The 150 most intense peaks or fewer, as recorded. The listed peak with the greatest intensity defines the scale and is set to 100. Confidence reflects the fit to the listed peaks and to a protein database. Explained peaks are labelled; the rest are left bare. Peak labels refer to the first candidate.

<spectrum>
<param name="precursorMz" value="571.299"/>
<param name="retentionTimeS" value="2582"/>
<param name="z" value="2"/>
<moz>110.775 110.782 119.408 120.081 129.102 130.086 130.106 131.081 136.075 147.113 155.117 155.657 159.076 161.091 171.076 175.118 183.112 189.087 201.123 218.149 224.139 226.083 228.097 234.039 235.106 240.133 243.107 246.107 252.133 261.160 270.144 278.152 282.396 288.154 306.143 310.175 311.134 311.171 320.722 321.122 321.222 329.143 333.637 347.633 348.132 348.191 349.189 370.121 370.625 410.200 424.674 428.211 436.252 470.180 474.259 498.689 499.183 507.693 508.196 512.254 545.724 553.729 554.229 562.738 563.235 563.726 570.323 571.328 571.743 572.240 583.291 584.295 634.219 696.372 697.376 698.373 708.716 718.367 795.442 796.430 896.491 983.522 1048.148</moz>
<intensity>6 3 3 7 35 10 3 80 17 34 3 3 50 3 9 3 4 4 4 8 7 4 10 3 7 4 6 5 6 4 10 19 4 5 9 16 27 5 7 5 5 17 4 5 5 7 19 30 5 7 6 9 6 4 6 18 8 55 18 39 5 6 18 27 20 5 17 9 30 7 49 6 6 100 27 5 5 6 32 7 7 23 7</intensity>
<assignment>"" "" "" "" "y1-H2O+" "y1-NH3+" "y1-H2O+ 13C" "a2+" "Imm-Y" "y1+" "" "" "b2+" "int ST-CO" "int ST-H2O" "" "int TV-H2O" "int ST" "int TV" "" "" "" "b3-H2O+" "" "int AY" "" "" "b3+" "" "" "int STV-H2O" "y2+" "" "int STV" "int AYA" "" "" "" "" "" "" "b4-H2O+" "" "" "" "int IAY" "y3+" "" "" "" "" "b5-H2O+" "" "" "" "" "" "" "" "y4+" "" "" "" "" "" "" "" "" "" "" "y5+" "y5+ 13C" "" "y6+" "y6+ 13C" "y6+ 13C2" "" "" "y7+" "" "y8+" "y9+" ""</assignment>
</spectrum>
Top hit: SASTVIAYAMK
Match confidence: 99%
Modifications: none
Chemical formula: C50H84N12O16S
Theoretical neutral mass: 1140.5849 Da
Explained intensity: 57%
Neutral mass: 1140.583 Da
Order not shown by the fragments: S1-A2

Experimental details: Sample origin: Homo sapiens. Enzyme used for proteolysis: trypsin. Fragmentation: HCD.